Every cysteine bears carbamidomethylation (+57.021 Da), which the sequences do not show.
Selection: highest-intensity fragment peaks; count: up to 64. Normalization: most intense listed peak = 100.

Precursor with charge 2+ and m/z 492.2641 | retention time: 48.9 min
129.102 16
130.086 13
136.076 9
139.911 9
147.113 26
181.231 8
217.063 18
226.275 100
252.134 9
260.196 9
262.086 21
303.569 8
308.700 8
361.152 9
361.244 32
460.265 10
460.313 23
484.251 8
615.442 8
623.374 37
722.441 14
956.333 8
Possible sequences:
  M[Oxidation]NVYVTLK (confidence 0.99)
PTMs: oxidation on M1 | Theoretical neutral mass: 982.5158 Da | Error: -2.1 ppm | Bonds covered: 6 of 7 | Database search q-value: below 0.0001 | Observed mass: 982.514 Da
Interpreted peaks:
623.374 y5
361.244 y3
147.113 y1
460.313 y4
262.086 b2
129.102 y1-H2O
722.441 y6
130.086 y1-NH3
460.265 parent-CH4SO++
260.196 y2
136.076 Y immonium
361.152 b3

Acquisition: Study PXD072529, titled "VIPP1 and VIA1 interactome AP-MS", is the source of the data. Species in the dataset: Synechocystis sp. PCC 6803 and Chlamydomonas reinhardtii. Experimental condition: extract: co-immunoprecipitation eluate, in-gel trypsin digest. Cleavage enzyme: trypsin. Spectra were acquired by HCD fragmentation.